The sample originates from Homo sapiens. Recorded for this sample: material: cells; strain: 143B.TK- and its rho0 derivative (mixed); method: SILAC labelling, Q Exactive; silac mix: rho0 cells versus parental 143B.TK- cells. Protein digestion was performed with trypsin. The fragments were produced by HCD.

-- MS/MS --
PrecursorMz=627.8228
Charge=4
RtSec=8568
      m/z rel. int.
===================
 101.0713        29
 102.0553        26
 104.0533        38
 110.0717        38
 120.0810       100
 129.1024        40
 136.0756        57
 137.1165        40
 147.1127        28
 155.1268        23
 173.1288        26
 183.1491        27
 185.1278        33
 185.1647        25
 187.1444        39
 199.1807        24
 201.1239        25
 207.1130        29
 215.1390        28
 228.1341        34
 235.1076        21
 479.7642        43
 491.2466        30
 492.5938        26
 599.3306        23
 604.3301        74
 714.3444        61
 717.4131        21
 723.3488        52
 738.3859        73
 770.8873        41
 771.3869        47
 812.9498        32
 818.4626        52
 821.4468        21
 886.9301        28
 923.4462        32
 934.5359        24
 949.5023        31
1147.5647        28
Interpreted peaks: {"147.1127": "y1 +K", "491.2466": "y5", "604.3301": "y6 +L", "717.4131": "y7 +I", "818.4626": "y8 +T", "949.5023": "y9 +M", "235.1076": "b2 +SF", "1147.5647": "b10", "723.3488": "b13^2 +PNS", "129.1024": "y1-18", "714.3444": "b13-18^2", "770.8873": "b14-18^2", "886.9301": "b16-18^2", "207.1130": "a2", "173.1288": "internal-SI-28", "187.1444": "internal-TI-28", "201.1239": "internal-SI", "215.1390": "internal-TI", "101.0713": "Imm-Q", "102.0553": "Imm-E", "104.0533": "Imm-M", "110.0717": "Imm-H", "120.0810": "Imm-F", "771.3869": "b14-18^2 iso1"}
ID: SFTPHQQAHIPNSIMTILEASGK with an M+1 precursor (0.90)
PTMs: none
Molecular formula: C110H175N31O34S
Intensity explained: 63%
Source protein: Symplekin (SYMPK, Q92797)
Location: 1081-1103
Organism: Homo sapiens
Neutral mass: 2507.262 Da (M+1 peak)